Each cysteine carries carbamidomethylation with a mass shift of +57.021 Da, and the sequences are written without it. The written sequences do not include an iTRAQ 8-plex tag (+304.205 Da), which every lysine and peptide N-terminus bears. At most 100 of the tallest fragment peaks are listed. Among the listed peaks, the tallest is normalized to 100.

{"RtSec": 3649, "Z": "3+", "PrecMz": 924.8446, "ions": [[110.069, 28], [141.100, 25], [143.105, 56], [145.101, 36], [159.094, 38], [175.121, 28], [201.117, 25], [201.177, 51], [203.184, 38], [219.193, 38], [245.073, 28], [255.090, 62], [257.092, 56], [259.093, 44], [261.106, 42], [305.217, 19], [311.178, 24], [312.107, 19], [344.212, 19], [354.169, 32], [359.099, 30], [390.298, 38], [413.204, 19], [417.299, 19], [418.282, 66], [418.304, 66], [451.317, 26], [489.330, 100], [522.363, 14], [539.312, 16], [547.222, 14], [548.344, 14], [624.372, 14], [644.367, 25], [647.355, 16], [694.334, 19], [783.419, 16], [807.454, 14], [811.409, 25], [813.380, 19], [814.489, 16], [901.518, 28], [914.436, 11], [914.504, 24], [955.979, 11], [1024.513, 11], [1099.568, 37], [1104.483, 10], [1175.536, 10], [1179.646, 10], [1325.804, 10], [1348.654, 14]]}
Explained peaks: 489.33 (b2); 390.30 (a1); 1099.57 (y11); 175.12 (y1); 901.52 (b6); 644.37 (y6); 914.50 (y9); 814.49 (b5); 1348.65 (b10)
Possible identities:
- LAPDLSCDTAVILGQGNVALDVAR, probability 90%
Molecular formula: C112[13C]7H202N33[15N]O39S
Theoretical neutral mass: 2771.4794 Da
Precursor mass error: +11.7 ppm
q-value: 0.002
From protein: NADPH:adrenodoxin oxidoreductase, mitochondrial (Fdxr, P56522)
Protein's organism: Rattus norvegicus
Measured neutral mass: 2771.512 Da
Residues whose order the peaks leave open: L1-A2, P3-L5, C7-A10, V11-L13, G14-Q15, G16-V18, A19-A23

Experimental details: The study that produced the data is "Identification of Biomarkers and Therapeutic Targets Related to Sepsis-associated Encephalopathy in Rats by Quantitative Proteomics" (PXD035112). The origin of the sample is Rattus norvegicus. The study looks for brain proteins altered in sepsis-associated encephalopathy in a rat model. Rats got cecal ligation and puncture (CLP) or sham surgery, whole brains were taken 24 h later, and pooled brain lysates from both groups were compared by isobaric-labelled quantitative proteomics. Sample conditions: strain: Sprague-Dawley; material: whole brain tissue; time: 24 h after surgery; mixed groups: cecal ligation and puncture sepsis and sham surgery. Digestion of the proteins employed trypsin. MS used: TripleTOF 5600.